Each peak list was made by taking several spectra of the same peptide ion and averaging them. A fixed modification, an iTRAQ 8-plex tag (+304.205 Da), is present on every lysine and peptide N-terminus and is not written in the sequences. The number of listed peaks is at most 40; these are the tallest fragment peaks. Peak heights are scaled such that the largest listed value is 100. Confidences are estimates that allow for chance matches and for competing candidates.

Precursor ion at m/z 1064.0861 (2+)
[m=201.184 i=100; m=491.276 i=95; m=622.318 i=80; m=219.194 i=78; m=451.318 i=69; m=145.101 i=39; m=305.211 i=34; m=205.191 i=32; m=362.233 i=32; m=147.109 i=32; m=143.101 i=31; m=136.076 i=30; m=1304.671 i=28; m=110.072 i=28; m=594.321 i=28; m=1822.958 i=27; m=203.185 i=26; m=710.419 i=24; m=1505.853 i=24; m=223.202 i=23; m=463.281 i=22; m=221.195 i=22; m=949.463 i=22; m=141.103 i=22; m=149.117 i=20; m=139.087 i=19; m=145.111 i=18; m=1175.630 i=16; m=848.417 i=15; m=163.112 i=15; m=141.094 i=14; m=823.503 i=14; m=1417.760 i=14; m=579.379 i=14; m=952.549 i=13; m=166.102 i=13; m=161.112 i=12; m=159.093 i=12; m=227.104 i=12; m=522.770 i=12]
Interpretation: GEMPETLLEIMQK
Est. probability: 0.99
Next best: none found
Molecular formula: C79[13C]14H159N21[15N]2O28S2
Calculated mass: 2126.1577 Da
Backbone bonds with an ion: 10 of 12
Protein: Universal stress protein D (uspD, P0AAB8)
Position in protein: 89-101
Protein's organism: Escherichia coli
Order not fixed by the main ion series: P4-E5
Labelled peaks: 227.104 -> internal PE | 305.211 -> tag ion | 362.233 -> b1 | 451.318 -> y1 | 463.281 -> a2 | 491.276 -> b2 | 579.379 -> y2 | 594.321 -> a3 | 622.318 -> b3 | 710.419 -> y3 | 823.503 -> y4 | 848.417 -> b5 | 949.463 -> b6 | 952.549 -> y5 | 1175.630 -> b8 | 1304.671 -> b9 | 1417.760 -> b10 | 1505.853 -> y10

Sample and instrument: The sample derives from Escherichia coli. Which fragmentation method? HCD.